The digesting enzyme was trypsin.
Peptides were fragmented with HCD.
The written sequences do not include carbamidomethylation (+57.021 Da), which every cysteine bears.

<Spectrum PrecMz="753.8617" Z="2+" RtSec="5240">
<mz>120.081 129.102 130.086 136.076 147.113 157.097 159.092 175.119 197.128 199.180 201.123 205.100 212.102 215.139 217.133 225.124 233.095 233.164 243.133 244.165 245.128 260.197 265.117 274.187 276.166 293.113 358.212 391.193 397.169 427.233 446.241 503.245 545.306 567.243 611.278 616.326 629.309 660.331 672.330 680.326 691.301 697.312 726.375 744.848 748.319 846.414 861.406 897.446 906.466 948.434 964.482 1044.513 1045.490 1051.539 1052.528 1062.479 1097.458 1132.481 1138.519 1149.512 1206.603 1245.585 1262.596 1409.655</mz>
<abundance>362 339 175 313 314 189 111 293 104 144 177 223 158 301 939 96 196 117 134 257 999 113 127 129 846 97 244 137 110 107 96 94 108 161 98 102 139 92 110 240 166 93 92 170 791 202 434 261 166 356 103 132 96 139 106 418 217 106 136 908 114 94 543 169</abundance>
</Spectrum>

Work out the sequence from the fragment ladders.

The uncharged mass of the precursor at m/z 753.8617 (2+) is 1505.709 Da.

y ladder, read from the C-terminal end, beginning with water plus a proton (19.018):
y1 175.119: +156.101 = R
y2 276.166: +101.047 = T
y3 391.193: +115.027 = D
y(n) 691.301: +300.108 = tentatively H + Y, or N + W, order unknown
y(n) 748.319: +57.018 = G
y(n) 861.406: +113.087 = L/I
y(n) 948.434: +87.028 = S
y(n) 1062.479: +114.045 = N
y(n) 1149.512: +87.033 = S
y(n) 1262.596: +113.084 = L/I
y(n) 1409.655: +147.059 = F
Difference between MH+ and the last y ion: 97.06 = P

b series, N-terminal end first, starting from the mass of a proton (1.007):
b2 245.128: +244.121 = tentatively F + P, or L/I + M, order unknown
b3 358.212: +113.084 = L/I

These steps get as far as PFLSNSLG{300.108}DTR, leaving the gaps open. L is written for L/I.

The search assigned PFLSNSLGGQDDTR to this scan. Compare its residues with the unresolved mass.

Gap 300.108 -> GQD (300.107)
The peptide's calculated mass is 1505.711 Da.

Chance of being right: 99%
Labelled peaks: 175.119 = y1; 276.166 = y2; 391.193 = y3; 691.301 = y6; 748.319 = y7; 861.406 = y8; 948.434 = y9; 1062.479 = y10; 1149.512 = y11; 1262.596 = y12; 1409.655 = y13; 245.128 = b2; 358.212 = b3; 1132.481 = y11-NH3; 427.233 = b4-H2O; 217.133 = a2; 201.123 = LS internal; 120.081 = imm(F)